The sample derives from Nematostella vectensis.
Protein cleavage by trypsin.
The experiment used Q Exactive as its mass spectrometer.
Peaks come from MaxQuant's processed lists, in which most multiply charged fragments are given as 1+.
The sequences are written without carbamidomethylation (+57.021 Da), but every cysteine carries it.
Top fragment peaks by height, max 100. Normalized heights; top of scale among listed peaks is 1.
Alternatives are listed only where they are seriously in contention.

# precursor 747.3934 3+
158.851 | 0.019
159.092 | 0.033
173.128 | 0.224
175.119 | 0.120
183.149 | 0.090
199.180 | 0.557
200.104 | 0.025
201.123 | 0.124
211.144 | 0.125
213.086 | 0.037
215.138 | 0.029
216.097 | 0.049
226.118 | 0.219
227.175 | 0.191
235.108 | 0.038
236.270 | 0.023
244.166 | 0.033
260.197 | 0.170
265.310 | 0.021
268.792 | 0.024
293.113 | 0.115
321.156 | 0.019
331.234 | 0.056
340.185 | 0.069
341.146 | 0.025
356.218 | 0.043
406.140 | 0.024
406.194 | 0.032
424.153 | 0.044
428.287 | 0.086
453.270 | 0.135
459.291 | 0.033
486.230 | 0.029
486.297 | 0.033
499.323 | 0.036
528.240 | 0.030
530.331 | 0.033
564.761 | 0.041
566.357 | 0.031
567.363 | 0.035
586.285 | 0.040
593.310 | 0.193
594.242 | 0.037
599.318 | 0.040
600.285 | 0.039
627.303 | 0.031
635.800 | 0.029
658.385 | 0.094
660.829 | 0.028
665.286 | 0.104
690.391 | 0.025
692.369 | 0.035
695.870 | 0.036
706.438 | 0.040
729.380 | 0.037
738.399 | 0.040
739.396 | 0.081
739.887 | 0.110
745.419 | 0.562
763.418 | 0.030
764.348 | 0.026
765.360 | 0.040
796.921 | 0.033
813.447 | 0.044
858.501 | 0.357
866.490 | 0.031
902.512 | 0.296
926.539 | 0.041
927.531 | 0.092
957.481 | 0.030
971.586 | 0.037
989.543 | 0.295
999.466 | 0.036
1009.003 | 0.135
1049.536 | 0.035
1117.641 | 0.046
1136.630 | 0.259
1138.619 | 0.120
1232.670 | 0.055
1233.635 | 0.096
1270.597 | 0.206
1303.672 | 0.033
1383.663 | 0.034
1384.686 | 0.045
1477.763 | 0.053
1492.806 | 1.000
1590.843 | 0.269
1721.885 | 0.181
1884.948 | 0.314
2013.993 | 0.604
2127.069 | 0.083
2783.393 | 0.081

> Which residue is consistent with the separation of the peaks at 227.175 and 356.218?
Delta = 129.043; match: glutamate (E) (residue mass 129.043).

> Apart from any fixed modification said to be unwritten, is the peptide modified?
No.

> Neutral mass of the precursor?
Take the m/z, subtract 1.00728, multiply what remains by 3, and you get 2239.158 Da.

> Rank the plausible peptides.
{"IIEYMISSADKSPLVSMTVR": "99%"}

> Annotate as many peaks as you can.
175.119 [y1]; 593.310 [y5]; 692.369 [y6]; 902.512 [y8]; 989.543 [y9]; 1117.641 [y10]; 1232.670 [y11]; 695.870 [y13^2]; 1477.763 [y14]; 739.396 [y14^2]; 1590.843 [y15]; 1721.885 [y16]; 1884.948 [y17]; 2013.993 [y18]; 2127.069 [y19]; 227.175 [b2]; 356.218 [b3]; 763.418 [b6]; 1233.635 [b11-18]; 660.829 [b12-18^2]; 199.180 [a2]; 406.140 [int(EYM-18)]; 406.194 [int(IEY)]; 424.153 [int(EYM)]